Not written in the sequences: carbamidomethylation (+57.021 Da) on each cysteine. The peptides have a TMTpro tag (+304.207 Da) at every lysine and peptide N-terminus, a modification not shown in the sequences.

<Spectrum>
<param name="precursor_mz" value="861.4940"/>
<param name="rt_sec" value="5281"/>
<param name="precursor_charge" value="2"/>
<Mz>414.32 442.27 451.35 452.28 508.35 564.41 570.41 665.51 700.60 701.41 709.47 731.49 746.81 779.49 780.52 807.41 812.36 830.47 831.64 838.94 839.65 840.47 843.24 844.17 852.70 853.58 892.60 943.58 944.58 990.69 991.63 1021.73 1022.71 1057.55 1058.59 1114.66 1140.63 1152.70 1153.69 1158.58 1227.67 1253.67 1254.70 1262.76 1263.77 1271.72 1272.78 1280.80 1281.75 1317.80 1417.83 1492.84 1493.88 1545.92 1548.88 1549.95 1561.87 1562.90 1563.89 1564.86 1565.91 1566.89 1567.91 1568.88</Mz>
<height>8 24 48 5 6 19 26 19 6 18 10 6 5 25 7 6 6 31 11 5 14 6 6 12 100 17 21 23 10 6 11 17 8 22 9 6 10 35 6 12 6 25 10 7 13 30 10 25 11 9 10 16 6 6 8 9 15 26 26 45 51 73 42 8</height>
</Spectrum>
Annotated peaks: 451.35: y1 +K; 564.41: y2 +L; 665.51: y3 +T; 779.49: y4 +N; 892.60: y5 +L; 1021.73: y6 +E; 1152.70: y7 +M; 1280.80: y8 +Q; 442.27: b1 +H; 570.41: b2 +Q; 701.41: b3 +M; 830.47: b4 +E; 943.58: b5 +L; 1057.55: b6 +N; 1158.58: b7 +T; 1271.72: b8 +L; 1262.76: y8-H2O; 1263.77: y8-NH3; 812.36: b4-H2O; 1140.63: b7-H2O; 1253.67: b8-H2O; 414.32: a1; 852.70: precursor-H2O++; 452.28: y1 13C; 780.52: y4 13C; 831.64: b4 13C; 944.58: b5 13C; 1022.71: y6 13C; 1058.59: b6 13C; 1153.69: y7 13C; 1272.78: b8 13C; 1281.75: y8 13C
Hits:
1) HQMELNTLK | confident, 99%
Theoretical neutral mass: 1720.9791 Da | Error: -3.3 ppm | Share of listed intensity explained: 57% | Cleavages seen: 8 of 8 | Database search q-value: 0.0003 | Measured neutral mass: 1720.973 Da | Order not shown by the fragments: none

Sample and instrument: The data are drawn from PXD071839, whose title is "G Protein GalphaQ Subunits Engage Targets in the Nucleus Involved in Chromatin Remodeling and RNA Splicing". Sample organism: Homo sapiens. Experimental condition: strain: HEK293A; material: cells; extract: streptavidin pulldown of biotinylated proteins; multiplexed conditions: Galphaq(Q209L)-TurboID, Galphaq(wild type)-TurboID, TurboID-CaaX control. Proteolysis was carried out with trypsin. Mass spectrometer Orbitrap Fusion, fragmentation CID. Fragment tolerance: 0.5 m/z.